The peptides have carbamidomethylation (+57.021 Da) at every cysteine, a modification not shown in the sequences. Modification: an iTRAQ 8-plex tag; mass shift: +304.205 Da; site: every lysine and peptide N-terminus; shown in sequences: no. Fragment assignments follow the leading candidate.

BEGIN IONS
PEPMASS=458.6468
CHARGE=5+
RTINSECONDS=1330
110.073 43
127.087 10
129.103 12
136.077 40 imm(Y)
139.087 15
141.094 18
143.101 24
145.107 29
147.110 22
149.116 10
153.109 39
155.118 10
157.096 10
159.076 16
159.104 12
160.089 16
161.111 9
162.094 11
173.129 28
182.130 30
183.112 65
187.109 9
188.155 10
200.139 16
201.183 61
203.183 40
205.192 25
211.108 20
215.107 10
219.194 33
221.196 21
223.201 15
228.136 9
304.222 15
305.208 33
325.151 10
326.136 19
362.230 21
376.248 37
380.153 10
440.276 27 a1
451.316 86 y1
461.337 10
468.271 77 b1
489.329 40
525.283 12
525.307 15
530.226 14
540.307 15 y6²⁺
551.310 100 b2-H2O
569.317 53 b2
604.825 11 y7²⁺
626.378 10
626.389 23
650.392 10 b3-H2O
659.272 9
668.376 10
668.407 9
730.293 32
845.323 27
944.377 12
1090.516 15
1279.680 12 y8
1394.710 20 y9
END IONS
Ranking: {"YTVQVDAEEREDVK": "very strong, 99%"}
Formula: C85[13C]14H161N25[15N]2O34
Bond coverage: 7 of 13
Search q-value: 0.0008
Neutral mass: 2288.198 Da
Stretches of unproven order: V3-V5, E9-V13

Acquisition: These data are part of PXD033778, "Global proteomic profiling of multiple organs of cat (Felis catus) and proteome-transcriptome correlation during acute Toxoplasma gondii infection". Taxon: Felis catus. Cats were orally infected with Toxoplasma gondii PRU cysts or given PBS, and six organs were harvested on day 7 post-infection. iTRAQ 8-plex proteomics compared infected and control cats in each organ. Enzyme used for proteolysis: trypsin. The instrument used was TripleTOF 5600.